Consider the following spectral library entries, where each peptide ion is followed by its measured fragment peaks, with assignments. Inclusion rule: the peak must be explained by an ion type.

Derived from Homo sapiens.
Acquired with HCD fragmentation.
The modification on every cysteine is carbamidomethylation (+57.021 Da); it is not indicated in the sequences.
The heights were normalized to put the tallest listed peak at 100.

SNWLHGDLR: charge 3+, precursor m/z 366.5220
110.072 19 imm. H
158.093 3 y1-NH3
159.092 12 imm. W
175.119 11 y1
185.056 5 b2-NH3
195.088 3 internal-HG
202.083 6 b2
251.151 6 internal-LH
271.176 4 y2-NH3
288.203 100 y2
299.159 6 y5²⁺
310.115 13 internal-HGD
388.162 3 b3
423.199 3 internal-LHGD
460.252 15 y4
597.311 21 y5
710.395 7 y6
Confidence: confident, 99%

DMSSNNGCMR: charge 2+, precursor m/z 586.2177
88.040 9 a1
104.053 9 imm. M
175.119 19 y1
219.079 100 a2
247.074 40 b2
523.211 30 y4
637.252 27 y5
734.265 10 y6-NH3
751.298 31 y6
821.296 9 y7-NH3
838.330 43 y7
908.331 12 y8-NH3
925.360 94 y8
Confidence: confident, 99%

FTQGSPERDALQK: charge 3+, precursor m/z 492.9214
120.081 100 imm. F
129.102 33 y1-H2O
130.086 15 y1-NH3
147.113 22 y1
221.129 43 a2
230.114 10 internal-TQ
231.113 7 b2-H2O
249.124 11 b2
257.161 12 y2-H2O
258.145 24 y2-NH3
275.172 9 y2
459.293 7 y4
470.250 5 y8-NH3²⁺
478.762 15 y8²⁺
522.279 5 y9²⁺
550.789 20 y10²⁺
605.814 8 y11-H2O²⁺
606.308 19 y11-NH3²⁺
614.819 12 y11²⁺
665.343 7 y12²⁺
682.354 5 internal-PERDAL
956.524 12 y8
1100.572 11 y10
Confidence: confident, 99%

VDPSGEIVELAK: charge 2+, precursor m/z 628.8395
102.055 7 imm. E
129.102 5 y1-H2O
130.086 4 y1-NH3
147.112 8 y1
157.097 15 internal-PS-CO
185.092 24 internal-PS
187.108 15 a2
201.123 22 y2-NH3
215.103 14 b2
218.151 6 y2
229.118 10 internal-VE
331.234 7 y3
371.154 10 internal-PSGE
460.274 9 y4
484.235 6 internal-PSGEI
512.788 5 y10-H2O²⁺
521.792 100 y10²⁺
559.343 10 y5
579.301 4 y11²⁺
672.426 14 y6
801.463 5 y7
858.492 34 y8
927.503 4 y9-H2O
945.522 47 y9
1042.577 25 y10
Confidence: confident, 99%